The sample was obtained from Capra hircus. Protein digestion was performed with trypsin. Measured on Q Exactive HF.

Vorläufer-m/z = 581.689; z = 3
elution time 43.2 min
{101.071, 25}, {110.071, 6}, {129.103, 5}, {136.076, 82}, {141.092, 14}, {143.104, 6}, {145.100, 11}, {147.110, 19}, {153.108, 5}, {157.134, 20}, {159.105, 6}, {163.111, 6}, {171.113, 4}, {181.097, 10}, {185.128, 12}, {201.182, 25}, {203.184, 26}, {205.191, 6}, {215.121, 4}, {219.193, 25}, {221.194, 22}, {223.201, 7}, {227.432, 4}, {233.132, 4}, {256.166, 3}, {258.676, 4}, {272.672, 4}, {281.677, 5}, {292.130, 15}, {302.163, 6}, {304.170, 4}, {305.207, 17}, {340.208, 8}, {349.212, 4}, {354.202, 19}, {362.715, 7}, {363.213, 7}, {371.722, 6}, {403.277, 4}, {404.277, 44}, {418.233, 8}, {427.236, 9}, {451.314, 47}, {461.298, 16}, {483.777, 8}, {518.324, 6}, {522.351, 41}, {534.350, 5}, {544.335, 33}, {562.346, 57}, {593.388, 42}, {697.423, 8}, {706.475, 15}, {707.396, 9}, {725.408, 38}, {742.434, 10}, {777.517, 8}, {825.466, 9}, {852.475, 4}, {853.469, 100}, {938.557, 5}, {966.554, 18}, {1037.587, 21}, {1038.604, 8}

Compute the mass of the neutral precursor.
It comes to 1742.045 Da, via (m/z − 1.00728) × 3.

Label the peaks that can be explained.
451.314	y1
522.351	y2
593.388	y3
706.475	y4
777.517	y5
404.277	b1
461.298	b2
562.346	b3
725.408	b4
853.469	b5
966.554	b6
1037.587	b7
544.335	b3-H2O
707.396	b4-H2O
534.350	a3
938.557	a6
157.134	LA-CO internal
185.128	LA internal
256.166	AIA internal
292.130	YQ internal
101.071	immonium Q
136.076	immonium Y

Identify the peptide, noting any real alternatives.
{"(itraq8)-VGTYQLAIAAK(itraq8)": "99%"}

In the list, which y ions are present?
y1, y2, y3, y4 and y5.

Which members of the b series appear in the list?
b1, b2, b3, b4, b5, b6 and b7.

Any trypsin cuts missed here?
There are none.

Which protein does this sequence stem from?
Methylthioribose-1-phosphate isomerase (MRI1, A0A8C2RHG7), residues 303 to 313.